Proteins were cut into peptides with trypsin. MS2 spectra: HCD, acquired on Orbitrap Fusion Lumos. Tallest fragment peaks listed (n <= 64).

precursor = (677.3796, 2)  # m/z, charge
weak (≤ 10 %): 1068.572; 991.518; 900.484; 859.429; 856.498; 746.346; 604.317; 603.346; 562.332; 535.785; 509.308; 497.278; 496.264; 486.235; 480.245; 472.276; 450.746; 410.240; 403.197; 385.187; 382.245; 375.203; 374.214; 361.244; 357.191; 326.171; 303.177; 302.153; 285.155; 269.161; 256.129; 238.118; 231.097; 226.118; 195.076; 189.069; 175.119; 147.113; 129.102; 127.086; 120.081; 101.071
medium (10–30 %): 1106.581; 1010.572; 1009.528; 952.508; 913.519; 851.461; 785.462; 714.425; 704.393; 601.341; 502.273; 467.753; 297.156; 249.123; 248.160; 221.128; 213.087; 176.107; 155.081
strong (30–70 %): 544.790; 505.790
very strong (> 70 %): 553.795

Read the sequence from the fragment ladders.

The 2+ precursor at m/z 677.3796 corresponds to a neutral mass of 1352.745 Da.

y fragments, read from the C-terminus, starting with one water and one proton (19.018):
y1 175.119: +156.101 = R
y2 303.177: +128.058 = Q
y3 374.214: +71.037 = A
y4 502.273: +128.059 = Q
y5 601.341: +99.068 = V
y6 714.425: +113.084 = L/I
y7 785.462: +71.037 = A
y8 856.498: +71.036 = A
y9 913.519: +57.021 = G
y10 1010.572: +97.053 = P
Between the last y ion and the whole peptide (MH+): 343.18 = a gap, left open

These singly charged ions give only part of the sequence: [gap 343.18]PGAALVQAQR. L = Leu or Ile.

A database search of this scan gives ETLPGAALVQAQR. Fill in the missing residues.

The gap of 343.18 is ETL, calculated 343.174.
The peptide's calculated mass is 1352.741 Da.

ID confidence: almost certain, 99%
Labelled peaks:
175.119,y1
303.177,y2
374.214,y3
502.273,y4
601.341,y5
714.425,y6
785.462,y7
856.498,y8
913.519,y9
1010.572,y10
505.790,y10^2
562.332,y11^2
231.097,b2
357.191,y3-17
497.278,y10-17^2
213.087,b2-18
326.171,b3-18
480.245,b5-18
226.118,internal PGA
297.156,internal PGAA
410.240,internal PGAAL
509.308,internal PGAALV
101.071,immonium Q